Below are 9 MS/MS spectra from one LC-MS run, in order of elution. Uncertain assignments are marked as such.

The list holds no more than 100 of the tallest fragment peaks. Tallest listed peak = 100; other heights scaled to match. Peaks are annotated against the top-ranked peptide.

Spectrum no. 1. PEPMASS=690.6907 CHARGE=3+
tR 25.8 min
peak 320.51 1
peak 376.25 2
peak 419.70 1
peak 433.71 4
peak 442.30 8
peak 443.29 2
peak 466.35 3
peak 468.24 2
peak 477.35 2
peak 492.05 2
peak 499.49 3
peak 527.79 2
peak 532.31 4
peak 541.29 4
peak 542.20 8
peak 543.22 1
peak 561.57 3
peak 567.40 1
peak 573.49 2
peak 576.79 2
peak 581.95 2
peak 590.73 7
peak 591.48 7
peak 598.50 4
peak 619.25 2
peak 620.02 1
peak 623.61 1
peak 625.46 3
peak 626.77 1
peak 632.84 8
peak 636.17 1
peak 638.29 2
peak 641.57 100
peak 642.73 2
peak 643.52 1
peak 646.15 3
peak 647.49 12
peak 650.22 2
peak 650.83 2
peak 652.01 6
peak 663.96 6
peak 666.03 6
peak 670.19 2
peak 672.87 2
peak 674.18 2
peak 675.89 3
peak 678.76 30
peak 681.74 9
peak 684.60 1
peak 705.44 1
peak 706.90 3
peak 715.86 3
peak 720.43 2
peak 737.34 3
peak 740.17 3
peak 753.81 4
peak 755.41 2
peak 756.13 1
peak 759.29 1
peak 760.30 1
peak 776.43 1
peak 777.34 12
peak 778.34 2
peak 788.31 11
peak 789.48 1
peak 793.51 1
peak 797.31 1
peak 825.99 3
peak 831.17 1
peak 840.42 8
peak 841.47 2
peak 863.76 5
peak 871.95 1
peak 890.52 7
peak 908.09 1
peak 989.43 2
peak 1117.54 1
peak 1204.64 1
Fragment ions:
  376.25 y1 +K[TMT6plex]
  777.34 y5
  890.52 y6 +I
  715.86 y11++
  737.34 b4
  433.71 b5++ +E
  541.29 b7++ +SQ
  647.49 b9++ +VI
  675.89 b10++ +G
  598.50 b9-H3PO4++
  788.31 b12-H2O++
  542.20 b3-H3PO4 or b8-H3PO4++
  778.34 y5 isotope
Potential peptides:
1) [TMT6plex]-SRS[Phospho]PESQVIGENTK[TMT6plex]	85%
2) [TMT6plex]-S[Phospho]RSPESQVIGENTK[TMT6plex]	10%
Bonds covered: 8 of 13
Order not shown by the fragments: S1-S3, S6-Q7, E11-T13

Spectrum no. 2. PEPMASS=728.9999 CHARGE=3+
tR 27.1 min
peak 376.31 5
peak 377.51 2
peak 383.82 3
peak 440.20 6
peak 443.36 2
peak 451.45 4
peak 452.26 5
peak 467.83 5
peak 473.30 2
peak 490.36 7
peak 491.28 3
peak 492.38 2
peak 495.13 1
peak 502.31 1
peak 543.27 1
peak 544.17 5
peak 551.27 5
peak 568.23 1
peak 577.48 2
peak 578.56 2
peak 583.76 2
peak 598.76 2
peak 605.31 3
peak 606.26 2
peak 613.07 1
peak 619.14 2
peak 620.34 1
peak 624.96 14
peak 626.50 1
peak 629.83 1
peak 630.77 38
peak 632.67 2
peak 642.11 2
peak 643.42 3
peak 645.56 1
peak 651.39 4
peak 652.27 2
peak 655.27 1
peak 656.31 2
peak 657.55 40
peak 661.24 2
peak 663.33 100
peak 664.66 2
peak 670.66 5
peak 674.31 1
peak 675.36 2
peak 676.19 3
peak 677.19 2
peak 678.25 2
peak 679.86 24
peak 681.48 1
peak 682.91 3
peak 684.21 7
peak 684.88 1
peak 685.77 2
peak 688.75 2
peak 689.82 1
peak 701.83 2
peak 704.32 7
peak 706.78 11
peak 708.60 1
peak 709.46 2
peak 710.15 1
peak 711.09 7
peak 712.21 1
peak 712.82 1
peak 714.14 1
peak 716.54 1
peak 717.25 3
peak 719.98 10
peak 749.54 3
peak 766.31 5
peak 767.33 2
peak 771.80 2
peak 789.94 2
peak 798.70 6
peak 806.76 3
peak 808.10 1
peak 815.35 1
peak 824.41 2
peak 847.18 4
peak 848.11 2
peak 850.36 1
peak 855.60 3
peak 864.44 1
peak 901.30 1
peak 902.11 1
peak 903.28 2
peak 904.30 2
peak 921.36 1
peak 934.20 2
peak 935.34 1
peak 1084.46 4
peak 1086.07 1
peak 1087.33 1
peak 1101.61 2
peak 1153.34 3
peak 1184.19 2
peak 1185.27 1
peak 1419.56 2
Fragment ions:
  440.20 y4
  766.31 y7 +PTQ
  467.83 y9++ +PA
  1084.46 b8
  651.39 y6-H2O
  682.91 y13-H3PO4++
  903.28 b7-H2O
  1153.34 b9-H3PO4
  661.24 b11-H3PO4++
  767.33 y7 isotope
Potential peptides:
1) [TMT6plex]-GPAST[Phospho]PTYS[Phospho]PAPTQPAPR	35%
2) [TMT6plex]-GPAS[Phospho]TPTYS[Phospho]PAPTQPAPR	30%
3) [TMT6plex]-GPASTPT[Phospho]YS[Phospho]PAPTQPAPR	25%

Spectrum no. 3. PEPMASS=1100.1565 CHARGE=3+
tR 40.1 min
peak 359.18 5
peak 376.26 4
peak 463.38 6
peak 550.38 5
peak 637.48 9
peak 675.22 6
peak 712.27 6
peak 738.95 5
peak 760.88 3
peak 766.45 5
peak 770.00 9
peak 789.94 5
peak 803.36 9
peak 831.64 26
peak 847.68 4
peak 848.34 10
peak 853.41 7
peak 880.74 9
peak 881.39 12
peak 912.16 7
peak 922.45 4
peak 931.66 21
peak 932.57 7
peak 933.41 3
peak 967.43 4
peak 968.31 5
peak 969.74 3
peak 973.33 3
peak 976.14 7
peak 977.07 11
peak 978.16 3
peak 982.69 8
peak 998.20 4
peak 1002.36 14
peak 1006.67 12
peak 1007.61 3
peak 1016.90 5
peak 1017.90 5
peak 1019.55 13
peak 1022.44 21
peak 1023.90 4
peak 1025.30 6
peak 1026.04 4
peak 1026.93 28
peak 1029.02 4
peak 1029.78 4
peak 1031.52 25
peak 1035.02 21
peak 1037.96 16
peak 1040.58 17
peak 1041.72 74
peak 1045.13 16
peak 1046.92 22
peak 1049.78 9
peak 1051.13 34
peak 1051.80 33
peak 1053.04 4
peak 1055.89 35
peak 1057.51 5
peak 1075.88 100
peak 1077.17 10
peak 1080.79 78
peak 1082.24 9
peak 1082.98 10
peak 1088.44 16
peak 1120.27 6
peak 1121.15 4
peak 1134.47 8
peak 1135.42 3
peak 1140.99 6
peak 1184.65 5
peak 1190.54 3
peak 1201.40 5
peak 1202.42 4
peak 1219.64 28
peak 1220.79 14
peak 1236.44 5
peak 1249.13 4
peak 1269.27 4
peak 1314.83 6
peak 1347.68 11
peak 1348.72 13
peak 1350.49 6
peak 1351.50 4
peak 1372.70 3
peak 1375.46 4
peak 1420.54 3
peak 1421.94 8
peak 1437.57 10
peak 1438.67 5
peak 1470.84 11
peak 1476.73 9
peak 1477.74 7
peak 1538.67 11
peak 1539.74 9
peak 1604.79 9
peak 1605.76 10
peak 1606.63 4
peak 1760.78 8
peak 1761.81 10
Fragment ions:
  376.26 y1 +K[TMT6plex]
  463.38 y2 +S
  550.38 y3 +S
  637.48 y4 +S
  766.45 y5 +E
  853.41 y6 +S
  1236.44 y9 +TS[Phospho]D
  1350.49 y10 +N
  1437.57 y11 +S
  1538.67 y12 +T
  770.00 y12++
  848.34 y14++ +GV
  912.16 y15++ +Q
  1040.58 y17++ +QE
  1470.84 y25++
  359.18 b1 +[TMT6plex]-E
  803.36 b5
  1019.55 b7 +ES
  1219.64 b9 +SI
  1347.68 b10 +Q
  1476.73 b11 +E
  1604.79 b12 +Q
  831.64 b13++ +G
  1760.78 b14 +V
  881.39 b14++
  931.66 b15++ +T
  1082.98 b18++ +SNT
  1421.94 y25-H3PO4++
  1002.36 b7-NH3
  1220.79 b9 isotope
  1351.50 y10 isotope
  1438.67 y11 isotope
  1477.74 b11 isotope
  1539.74 y12 isotope
  1605.76 b12 isotope
  1761.81 b14 isotope
Potential peptides:
1) [TMT6plex]-ENMAQESSIQEQGVTSNTS[Phospho]DSESSSK[TMT6plex]	75%
2) [TMT6plex]-ENMAQESSIQEQGVTSNT[Phospho]SDSESSSK[TMT6plex]	10%
3) [TMT6plex]-ENMAQESSIQEQGVTSNTSDS[Phospho]ESSSK[TMT6plex]	10%

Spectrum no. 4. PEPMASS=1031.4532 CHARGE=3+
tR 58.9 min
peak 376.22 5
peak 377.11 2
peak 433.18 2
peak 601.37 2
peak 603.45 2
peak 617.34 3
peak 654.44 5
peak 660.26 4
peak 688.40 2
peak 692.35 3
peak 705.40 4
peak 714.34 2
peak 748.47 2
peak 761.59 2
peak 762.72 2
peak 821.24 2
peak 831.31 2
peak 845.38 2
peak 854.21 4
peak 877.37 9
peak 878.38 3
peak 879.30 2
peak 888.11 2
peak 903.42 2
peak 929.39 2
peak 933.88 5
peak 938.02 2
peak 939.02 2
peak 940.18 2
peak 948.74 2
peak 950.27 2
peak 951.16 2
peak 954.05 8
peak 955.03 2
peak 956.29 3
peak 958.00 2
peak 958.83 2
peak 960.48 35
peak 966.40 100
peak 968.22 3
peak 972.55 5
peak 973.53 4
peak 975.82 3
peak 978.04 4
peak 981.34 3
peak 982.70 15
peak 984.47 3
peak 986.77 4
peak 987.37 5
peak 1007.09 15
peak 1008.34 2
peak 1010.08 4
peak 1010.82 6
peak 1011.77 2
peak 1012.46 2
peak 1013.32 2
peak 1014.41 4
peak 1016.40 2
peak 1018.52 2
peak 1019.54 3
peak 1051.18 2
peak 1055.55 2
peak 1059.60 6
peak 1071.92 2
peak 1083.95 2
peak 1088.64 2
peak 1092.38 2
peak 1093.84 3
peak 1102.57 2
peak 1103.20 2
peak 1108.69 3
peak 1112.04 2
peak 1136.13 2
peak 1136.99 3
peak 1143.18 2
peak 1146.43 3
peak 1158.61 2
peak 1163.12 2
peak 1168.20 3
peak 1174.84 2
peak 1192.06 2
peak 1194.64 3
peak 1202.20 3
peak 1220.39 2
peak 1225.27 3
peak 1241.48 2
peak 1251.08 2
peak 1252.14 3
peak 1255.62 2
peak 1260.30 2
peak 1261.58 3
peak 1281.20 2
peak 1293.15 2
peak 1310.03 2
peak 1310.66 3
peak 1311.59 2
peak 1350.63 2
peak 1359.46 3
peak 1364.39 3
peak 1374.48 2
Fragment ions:
  376.22 y1 +K[TMT6plex]
  705.40 y4 +ITD
  877.37 y6 +GD
  1071.92 y14++
  692.35 b4
  950.27 b6 +EE
  1194.64 b16++
  1251.08 b17++ +I
  1059.60 b14-H3PO4++
  1202.20 b17-H3PO4++
  878.38 y6 isotope
Potential peptides:
1) [TMT6plex]-FAEDEEK[TMT6plex]SENS[Phospho]S[Phospho]EDGDITDK[TMT6plex]	60%
2) [TMT6plex]-FAEDEEK[TMT6plex]S[Phospho]ENSS[Phospho]EDGDITDK[TMT6plex]	30%
3) [TMT6plex]-FAEDEEK[TMT6plex]S[Phospho]ENS[Phospho]SEDGDITDK[TMT6plex]	10%

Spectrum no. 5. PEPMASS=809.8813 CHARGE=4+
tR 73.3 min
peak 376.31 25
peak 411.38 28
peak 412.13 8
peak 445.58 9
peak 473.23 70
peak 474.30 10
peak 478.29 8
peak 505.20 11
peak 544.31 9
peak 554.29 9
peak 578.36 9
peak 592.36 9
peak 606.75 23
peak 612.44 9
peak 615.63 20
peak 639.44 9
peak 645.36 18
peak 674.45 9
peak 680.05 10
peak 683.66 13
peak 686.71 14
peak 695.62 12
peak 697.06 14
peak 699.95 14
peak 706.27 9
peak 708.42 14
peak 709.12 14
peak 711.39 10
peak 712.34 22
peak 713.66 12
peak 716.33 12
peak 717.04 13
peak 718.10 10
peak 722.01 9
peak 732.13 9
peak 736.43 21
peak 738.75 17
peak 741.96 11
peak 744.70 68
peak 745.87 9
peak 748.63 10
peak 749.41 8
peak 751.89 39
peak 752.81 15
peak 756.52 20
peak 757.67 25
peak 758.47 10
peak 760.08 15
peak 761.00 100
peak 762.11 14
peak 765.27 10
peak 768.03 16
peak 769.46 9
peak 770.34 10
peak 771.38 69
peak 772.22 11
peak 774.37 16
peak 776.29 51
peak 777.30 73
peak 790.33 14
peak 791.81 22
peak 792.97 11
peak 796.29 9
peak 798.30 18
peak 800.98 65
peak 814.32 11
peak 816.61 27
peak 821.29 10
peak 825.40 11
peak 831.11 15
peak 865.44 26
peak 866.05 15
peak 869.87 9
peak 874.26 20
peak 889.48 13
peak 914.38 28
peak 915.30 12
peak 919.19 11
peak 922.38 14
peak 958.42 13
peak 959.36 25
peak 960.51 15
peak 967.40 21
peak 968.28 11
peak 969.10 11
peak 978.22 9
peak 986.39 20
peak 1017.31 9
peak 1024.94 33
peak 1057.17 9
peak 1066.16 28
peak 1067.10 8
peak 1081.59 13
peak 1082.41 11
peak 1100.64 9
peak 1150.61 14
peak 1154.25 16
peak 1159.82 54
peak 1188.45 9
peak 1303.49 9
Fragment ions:
  554.29 y4
  821.29 y7 +PGI
  967.40 y15++
  1024.94 y16++ +D
  473.23 b2 +[TMT6plex]-DQ
  814.32 b5 +PPF
  986.39 b7 +GD
  1188.45 b9 +SD
  1303.49 b10 +D
  1081.59 b16++
  761.00 y12-H3PO4++
  1159.82 b18-H3PO4++
  800.98 b13-H2O++ or y12-H2O++
  474.30 b2 isotope
Potential peptides:
1) [TMT6plex]-DQPPFGDSDDSVEADK[TMT6plex]SS[Phospho]PGIHLER	90%
2) [TMT6plex]-DQPPFGDSDDSVEADK[TMT6plex]S[Phospho]SPGIHLER	5%
Bonds covered: 8 of 24
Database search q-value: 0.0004
Order not shown by the fragments: D1-Q2, P3-F5, G6-D7, S8-D9, S11-K16, S17-S18, P19-I21, H22-R25

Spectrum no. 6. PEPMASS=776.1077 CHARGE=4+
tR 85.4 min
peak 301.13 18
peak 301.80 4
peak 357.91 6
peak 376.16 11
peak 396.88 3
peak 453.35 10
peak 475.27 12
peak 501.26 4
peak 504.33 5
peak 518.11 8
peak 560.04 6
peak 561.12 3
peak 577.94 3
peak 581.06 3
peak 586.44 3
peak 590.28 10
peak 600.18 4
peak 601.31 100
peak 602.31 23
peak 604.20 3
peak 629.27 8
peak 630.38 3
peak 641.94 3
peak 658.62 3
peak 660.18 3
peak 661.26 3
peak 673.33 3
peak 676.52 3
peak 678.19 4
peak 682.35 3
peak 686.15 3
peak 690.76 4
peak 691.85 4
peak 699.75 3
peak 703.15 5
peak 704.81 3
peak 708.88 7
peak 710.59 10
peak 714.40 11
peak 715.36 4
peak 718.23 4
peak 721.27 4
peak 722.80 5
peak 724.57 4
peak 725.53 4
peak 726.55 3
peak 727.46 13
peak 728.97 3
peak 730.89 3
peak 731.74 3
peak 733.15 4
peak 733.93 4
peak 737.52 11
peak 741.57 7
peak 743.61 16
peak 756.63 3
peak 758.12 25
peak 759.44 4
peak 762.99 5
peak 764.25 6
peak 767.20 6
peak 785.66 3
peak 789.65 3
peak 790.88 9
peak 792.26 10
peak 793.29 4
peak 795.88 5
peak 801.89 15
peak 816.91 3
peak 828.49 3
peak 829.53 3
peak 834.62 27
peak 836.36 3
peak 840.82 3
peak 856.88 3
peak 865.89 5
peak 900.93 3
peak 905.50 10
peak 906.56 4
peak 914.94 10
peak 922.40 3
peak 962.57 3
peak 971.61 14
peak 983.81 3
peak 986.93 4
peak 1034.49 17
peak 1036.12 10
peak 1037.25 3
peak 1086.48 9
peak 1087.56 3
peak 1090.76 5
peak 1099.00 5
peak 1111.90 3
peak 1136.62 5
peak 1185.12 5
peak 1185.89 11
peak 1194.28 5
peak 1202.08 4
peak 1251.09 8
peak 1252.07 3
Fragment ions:
  376.16 y1 +K[TMT6plex]
  504.33 y2 +Q
  601.31 y3 +P
  301.13 y3++
  714.40 y4 +L
  501.26 b3 +[TMT6plex]-TAV
  629.27 b4 +Q
  792.26 b5 +Y
  905.50 b6 +I
  453.35 b6++
  914.94 b13++
  971.61 b14++ +I
  1036.12 b15++ +E
  1086.48 b16++ +T
  1251.09 b19++ +SEL
  1034.49 b7 or y15++
  1185.89 b18-H2O++ or b18-NH3++
  602.31 y3 isotope
  630.38 b4 isotope
  715.36 y4 isotope
  793.29 b5 isotope
  906.56 b6 isotope
Potential peptides:
1) [TMT6plex]-TAVQYIESS[Phospho]DS[Phospho]EEIETSELPQK[TMT6plex]	45%
2) [TMT6plex]-TAVQYIES[Phospho]S[Phospho]DSEEIETSELPQK[TMT6plex]	25%
3) [TMT6plex]-TAVQYIES[Phospho]SDS[Phospho]EEIETSELPQK[TMT6plex]	20%

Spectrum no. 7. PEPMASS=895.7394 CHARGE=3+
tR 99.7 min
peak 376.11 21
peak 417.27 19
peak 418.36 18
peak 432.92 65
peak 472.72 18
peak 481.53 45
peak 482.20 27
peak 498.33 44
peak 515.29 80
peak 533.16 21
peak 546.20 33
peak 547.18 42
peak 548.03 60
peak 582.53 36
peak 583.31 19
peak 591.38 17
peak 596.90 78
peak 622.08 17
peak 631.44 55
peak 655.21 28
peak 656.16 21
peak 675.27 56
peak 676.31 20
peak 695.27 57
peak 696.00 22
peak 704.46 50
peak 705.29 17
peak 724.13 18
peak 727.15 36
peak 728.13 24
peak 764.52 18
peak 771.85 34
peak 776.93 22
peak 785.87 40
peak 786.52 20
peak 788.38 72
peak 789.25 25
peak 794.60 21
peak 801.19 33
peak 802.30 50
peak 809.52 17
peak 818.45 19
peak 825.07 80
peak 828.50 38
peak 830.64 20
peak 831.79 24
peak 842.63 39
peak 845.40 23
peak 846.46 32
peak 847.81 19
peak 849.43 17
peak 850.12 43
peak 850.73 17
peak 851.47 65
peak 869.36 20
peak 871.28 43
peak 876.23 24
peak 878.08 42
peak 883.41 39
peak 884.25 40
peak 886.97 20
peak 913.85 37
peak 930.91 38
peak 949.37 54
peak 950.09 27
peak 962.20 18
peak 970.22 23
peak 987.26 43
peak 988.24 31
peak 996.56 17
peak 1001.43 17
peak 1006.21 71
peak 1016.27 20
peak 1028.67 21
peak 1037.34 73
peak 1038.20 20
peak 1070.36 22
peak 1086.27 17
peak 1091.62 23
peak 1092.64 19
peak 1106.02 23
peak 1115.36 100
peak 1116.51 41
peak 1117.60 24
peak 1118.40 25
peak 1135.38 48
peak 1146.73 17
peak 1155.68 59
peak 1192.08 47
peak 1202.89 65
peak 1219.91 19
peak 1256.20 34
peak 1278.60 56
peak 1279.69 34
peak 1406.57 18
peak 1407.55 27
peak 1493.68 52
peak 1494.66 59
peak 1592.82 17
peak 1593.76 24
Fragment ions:
  417.27 y3 +IER
  546.20 y4 +E
  675.27 y5 +E
  788.38 y6 +L
  1278.60 y10
  1406.57 y11 +Q
  1493.68 y12 +S
  1592.82 y13 +V
  930.91 y15++ +HM
  1037.34 y17++ +PD
  962.20 b6
  547.18 b7++ +M
  596.90 b8++ +V
  1407.55 b10 +SQ
  704.46 b10++
  785.87 b11++ +Y
  850.12 b12++ +Q
  913.85 b13++ +Q
  949.37 b14++ +A
  1006.21 b15++ +L
  1070.36 b16++ +E
  1135.38 b17++ +E
  1256.20 b19++ +IE
  498.33 b7-H3PO4++
  591.38 b9-H3PO4++
  655.21 b10-H3PO4++
  776.93 b11-H2O++
  676.31 y5 isotope
  789.25 y6 isotope
  1279.69 y10 isotope
  1494.66 y12 isotope
Potential peptides:
1) [TMT6plex]-SES[Phospho]PDHMVSQYQQALEEIER	65%
2) [TMT6plex]-S[Phospho]ESPDHMVSQYQQALEEIER	35%

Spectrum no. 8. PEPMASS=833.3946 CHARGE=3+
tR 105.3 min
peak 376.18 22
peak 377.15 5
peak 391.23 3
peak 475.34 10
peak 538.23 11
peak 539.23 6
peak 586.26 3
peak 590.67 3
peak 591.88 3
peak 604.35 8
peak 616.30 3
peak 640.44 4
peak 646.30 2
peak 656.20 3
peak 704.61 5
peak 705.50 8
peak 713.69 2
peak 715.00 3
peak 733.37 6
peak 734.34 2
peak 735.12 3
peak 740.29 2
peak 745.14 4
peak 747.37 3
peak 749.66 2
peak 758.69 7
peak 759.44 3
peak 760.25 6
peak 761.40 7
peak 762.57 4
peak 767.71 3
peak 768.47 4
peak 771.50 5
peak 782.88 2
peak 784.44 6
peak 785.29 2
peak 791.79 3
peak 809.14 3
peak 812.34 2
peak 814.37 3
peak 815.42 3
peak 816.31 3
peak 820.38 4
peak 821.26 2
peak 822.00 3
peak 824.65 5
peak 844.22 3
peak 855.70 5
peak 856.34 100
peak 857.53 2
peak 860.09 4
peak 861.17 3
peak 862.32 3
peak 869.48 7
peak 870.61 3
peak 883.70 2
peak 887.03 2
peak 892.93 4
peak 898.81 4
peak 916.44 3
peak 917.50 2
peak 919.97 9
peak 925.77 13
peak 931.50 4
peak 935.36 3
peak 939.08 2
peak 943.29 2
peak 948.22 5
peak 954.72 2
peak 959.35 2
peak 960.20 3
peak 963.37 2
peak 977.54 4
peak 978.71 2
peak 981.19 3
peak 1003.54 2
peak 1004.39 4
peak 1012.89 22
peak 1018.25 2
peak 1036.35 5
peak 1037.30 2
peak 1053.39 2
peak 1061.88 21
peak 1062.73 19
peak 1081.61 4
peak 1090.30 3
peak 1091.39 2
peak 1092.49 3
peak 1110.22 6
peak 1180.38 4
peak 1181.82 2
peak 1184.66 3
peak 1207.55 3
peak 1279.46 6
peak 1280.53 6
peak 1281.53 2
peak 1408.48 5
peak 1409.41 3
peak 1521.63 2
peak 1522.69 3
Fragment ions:
  376.18 y1 +K[TMT6plex]
  475.34 y2 +V
  604.35 y3 +E
  862.32 y5 +EE
  919.97 y14++
  1180.38 b8
  1279.46 b9 +V
  1408.48 b10 +E
  1521.63 b11 +L
  1061.88 b16++
  586.26 y3-H2O
  935.36 b7-H3PO4
  898.81 b14-H3PO4++
  963.37 b15-H3PO4++
  1012.89 b16-H3PO4++ or b15++
  377.15 y1 isotope
  1409.41 b10 isotope
  1522.69 b11 isotope
Potential peptides:
1) [TMT6plex]-S[Phospho]S[Phospho]PATSLFVELDEEEVK[TMT6plex]	40%
2) [TMT6plex]-SS[Phospho]PATS[Phospho]LFVELDEEEVK[TMT6plex]	30%
3) [TMT6plex]-SS[Phospho]PAT[Phospho]SLFVELDEEEVK[TMT6plex]	15%
4) [TMT6plex]-SSPAT[Phospho]S[Phospho]LFVELDEEEVK[TMT6plex]	5%

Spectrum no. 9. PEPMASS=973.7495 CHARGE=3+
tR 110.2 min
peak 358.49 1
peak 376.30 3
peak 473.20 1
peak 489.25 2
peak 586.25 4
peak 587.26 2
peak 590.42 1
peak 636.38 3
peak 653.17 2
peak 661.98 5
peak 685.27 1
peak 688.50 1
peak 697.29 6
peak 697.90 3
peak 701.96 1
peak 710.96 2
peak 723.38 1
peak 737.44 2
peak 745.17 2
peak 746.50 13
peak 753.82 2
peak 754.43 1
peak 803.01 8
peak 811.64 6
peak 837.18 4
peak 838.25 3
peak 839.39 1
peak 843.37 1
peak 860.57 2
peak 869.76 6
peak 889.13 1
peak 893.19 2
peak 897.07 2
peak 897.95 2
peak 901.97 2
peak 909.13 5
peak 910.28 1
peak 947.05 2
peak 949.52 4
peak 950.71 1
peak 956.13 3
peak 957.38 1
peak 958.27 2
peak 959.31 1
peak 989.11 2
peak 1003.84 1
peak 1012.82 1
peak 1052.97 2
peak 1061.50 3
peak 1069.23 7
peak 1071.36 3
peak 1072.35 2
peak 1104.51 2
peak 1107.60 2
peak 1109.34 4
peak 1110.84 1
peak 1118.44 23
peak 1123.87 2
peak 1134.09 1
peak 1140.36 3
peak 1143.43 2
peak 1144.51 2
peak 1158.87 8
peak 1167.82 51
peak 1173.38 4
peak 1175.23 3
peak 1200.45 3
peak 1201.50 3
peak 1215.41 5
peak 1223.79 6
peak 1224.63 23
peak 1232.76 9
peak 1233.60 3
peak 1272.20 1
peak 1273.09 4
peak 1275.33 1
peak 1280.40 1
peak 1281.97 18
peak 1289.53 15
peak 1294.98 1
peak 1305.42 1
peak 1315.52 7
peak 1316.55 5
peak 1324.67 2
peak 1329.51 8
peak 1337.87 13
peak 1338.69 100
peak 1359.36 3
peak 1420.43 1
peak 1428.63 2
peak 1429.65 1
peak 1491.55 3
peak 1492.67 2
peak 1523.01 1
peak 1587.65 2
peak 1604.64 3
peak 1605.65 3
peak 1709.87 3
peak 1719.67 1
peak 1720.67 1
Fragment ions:
  586.25 y5
  1200.45 y11
  1315.52 y12 +D
  636.38 b3 +[TMT6plex]-QMF
  1491.55 b12
  746.50 b12++
  1604.64 b13 +L
  803.01 b13++
  1061.50 b18++
  1167.82 b20++ +LV
  1281.97 b22++ +ID
  949.52 b7-NH3
  1173.38 b9-NH3
  697.29 b12-H3PO4++
  811.64 b14-H3PO4++
  1069.23 b19-H3PO4++
  1175.23 b21-H3PO4++
  1232.76 b22-H3PO4++
  1289.53 b23-H3PO4++
  1118.44 b20-H3PO4++ or b19++
  1158.87 b20-H2O++ or b20-NH3++
  1329.51 b23-H2O++ or b23-NH3++
  1337.87 b24-H3PO4++ or b23++
  587.26 y5 isotope
  950.71 b7-NH3 isotope
  1316.55 y12 isotope
  1492.67 b12 isotope
  1605.65 b13 isotope
Potential peptides:
1) [TMT6plex]-QMFSDAGS[Phospho]GDDALDGDDDLVIDIPE	90%
Bonds covered: 7 of 24
Order not shown by the fragments: Q1-F3, S4-A12, G15-D18, L19-V20, I21-D22, I23-E25

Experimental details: The sample is from Homo sapiens. The study examines how short (3 h) amino acid withdrawal remodels the phosphoproteome of cytosolic and nuclear fractions of HEK293T cells. Fractionated samples from fed and starved cells were combined by TMT labelling, enriched for phosphopeptides and split into high-pH fractions. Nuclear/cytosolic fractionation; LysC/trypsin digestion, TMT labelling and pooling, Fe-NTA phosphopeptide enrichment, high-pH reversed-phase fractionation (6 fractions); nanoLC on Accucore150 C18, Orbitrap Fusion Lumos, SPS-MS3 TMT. Sample conditions: strain: HEK293T; material: cells; extract: phosphopeptide enrichment (Fe-NTA); fraction: 3. Digested with trypsin. Instrument: Orbitrap Fusion Lumos, CID. Fragment masses are of low resolution, good to about 0.5 m/z.